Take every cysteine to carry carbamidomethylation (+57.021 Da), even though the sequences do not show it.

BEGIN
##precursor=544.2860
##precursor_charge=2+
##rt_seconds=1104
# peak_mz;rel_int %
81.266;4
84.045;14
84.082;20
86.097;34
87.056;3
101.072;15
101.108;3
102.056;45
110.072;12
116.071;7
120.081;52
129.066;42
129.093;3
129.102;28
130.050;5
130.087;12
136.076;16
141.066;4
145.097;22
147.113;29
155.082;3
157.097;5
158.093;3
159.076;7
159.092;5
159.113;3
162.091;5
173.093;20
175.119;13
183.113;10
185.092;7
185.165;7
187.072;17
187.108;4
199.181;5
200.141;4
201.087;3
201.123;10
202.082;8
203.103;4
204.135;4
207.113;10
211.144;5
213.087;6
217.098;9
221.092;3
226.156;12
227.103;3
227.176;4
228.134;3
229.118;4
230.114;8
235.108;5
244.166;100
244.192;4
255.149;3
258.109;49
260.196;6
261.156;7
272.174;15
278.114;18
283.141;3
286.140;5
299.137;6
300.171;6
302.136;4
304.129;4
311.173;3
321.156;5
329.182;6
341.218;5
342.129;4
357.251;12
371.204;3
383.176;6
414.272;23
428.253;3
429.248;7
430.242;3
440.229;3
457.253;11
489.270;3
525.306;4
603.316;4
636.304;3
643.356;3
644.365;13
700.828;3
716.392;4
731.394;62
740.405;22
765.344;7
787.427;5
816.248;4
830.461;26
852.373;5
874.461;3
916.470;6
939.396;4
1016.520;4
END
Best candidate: AGEVSTEGPLK
Conf.: 0.99
Molecular formula: C46H78N12O18
Calculated monoisotopic mass: 1086.5557 Da
Explained intensity: 41%
Cleavages seen: 9 of 10
Observed mass: 1086.557 Da
Assignments:
147.113: y1
260.196: y2
357.251: y3
414.272: y4
644.365: y6
731.394: y7
830.461: y8
1016.520: y10
129.066: b2
258.109: b3
129.102: y1-H2O
130.087: y1-NH3
525.306: y5-H2O
101.072: a2
230.114: a3
286.140: int(GEV)
84.045: imm E-H2O
84.082: imm K-NH3
86.097: imm L/I
101.108: imm K
102.056: imm E

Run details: Enzyme used for proteolysis: trypsin. Ion dissociation was performed by HCD.